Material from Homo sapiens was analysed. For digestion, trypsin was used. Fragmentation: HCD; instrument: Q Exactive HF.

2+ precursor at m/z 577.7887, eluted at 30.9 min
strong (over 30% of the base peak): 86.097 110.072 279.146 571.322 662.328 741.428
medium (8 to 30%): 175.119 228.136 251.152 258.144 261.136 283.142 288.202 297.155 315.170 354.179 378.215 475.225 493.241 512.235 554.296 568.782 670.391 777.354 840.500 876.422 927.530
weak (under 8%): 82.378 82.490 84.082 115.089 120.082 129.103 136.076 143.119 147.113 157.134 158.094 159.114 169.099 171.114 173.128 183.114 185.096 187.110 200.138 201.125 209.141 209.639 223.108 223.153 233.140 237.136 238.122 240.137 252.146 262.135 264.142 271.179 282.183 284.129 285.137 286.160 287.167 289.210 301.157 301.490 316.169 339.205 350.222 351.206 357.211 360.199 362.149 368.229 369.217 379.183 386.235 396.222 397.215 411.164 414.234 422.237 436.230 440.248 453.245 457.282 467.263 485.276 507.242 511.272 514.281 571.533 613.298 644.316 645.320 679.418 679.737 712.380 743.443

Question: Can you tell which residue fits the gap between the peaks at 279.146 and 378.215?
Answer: The spacing comes out at 99.069. That corresponds to valine (V), residue mass 99.068.

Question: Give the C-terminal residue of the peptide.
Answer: Residue: arginine (R).

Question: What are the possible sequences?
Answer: (fo)-LHVDPENFR
Estimated confidence: 85%

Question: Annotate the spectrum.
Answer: 175.119 is y1, 436.230 is y3, 283.142 is y4++, 662.328 is y5, 777.354 is y6, 876.422 is y7, 507.242 is y8++, 279.146 is b2, 378.215 is b3, 493.241 is b4, 158.094 is y1-NH3, 644.316 is y5-H2O, 261.136 is b2-H2O, 360.199 is b3-H2O, 475.225 is b4-H2O, 238.122 is b4-H2O++, 251.152 is a2, 350.222 is a3, 568.782 is parent-H2O++, 209.141 is int. HV-CO, 237.136 is int. HV, 86.097 is imm. L/I, 110.072 is imm. H, 120.082 is imm. F

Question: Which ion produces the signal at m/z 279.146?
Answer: mz=279.146; ion=b2; description=the first 2 residues (LH), charge 1+